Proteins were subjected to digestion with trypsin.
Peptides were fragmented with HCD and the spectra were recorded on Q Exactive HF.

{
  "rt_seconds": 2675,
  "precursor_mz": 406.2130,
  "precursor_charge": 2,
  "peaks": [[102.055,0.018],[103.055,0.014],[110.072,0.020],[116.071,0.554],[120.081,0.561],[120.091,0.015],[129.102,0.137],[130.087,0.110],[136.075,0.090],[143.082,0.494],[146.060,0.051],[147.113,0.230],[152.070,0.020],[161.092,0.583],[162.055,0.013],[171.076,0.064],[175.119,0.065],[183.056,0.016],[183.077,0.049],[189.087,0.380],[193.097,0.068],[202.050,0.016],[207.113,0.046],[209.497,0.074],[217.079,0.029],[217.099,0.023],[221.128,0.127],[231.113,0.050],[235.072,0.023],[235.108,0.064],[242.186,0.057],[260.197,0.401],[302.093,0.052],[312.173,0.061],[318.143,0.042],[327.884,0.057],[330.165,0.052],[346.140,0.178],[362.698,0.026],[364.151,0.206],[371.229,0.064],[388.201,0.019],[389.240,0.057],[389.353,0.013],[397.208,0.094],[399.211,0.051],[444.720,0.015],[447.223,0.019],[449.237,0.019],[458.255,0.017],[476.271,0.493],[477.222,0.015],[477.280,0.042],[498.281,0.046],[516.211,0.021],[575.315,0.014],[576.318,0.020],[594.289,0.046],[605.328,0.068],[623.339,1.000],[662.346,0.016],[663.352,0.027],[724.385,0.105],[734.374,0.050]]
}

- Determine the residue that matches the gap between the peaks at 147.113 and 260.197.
  The difference is 113.084, which corresponds to leucine or isoleucine (L/I), residue mass 113.084.

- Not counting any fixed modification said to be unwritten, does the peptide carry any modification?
  No, there is none to report.

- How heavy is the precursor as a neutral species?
  810.411 Da [(m/z − 1.00728) × 2].

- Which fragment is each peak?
  102.055 [immonium E] | 120.081 [immonium F] | 129.102 [y(1)-H2O] | 130.087 [y(1)-NH3] | 147.113 [y(1)] | 161.092 [a(2)] | 171.076 [b(2)-H2O] | 189.087 [b(2)] | 207.113 [int. FS-CO] | 235.108 [int. FS] | 242.186 [y(2)-H2O] | 260.197 [y(2)] | 312.173 [y(5)++] | 318.143 [b(3)-H2O] | 330.165 [int. SEL] | 346.140 [int. FSE-H2O] | 362.698 [y(6)++] | 364.151 [int. FSE] | 371.229 [y(3)-H2O] | 389.240 [y(3)] | 397.208 [precursor-H2O++] | 476.271 [y(4)] | 605.328 [y(5)-H2O] | 623.339 [y(5)] | 724.385 [y(6)]

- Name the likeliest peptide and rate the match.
  STFSELK, 0.99